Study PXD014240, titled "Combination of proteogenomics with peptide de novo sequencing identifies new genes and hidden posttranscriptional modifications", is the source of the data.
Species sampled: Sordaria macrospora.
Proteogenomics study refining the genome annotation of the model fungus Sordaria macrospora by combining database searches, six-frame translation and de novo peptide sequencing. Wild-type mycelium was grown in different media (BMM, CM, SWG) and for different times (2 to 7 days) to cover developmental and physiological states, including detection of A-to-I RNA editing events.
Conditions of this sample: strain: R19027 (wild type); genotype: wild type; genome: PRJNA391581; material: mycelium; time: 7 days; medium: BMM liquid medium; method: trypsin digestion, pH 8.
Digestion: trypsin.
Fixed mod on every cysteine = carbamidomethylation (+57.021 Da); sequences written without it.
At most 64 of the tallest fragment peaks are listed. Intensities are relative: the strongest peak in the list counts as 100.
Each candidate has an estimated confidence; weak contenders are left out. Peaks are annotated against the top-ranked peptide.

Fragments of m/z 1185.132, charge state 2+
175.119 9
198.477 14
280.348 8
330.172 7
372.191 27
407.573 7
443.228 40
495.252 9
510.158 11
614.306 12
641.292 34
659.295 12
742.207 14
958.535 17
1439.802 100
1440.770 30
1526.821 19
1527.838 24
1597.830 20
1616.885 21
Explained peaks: 372.191 b3; 443.228 b4; 641.292 b6-18; 659.295 b6; 958.535 y9; 1439.802 y14; 1526.821 y15
First choice: (pyro)-QFLASELASPATLVAELAQAEVK
Assignment confidence: strong
Modified residues: cyclisation to pyroglutamate on the N-terminus
Chemical formula: C107H173N25O35
Calculated mass: 2368.2526 Da
Bond coverage: 6 of 22
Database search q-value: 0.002
Protein's organism: Sordaria macrospora
Residues the ladder does not order: Q1-L3, S5-E6, L7-A8, P10-V14, A15-K23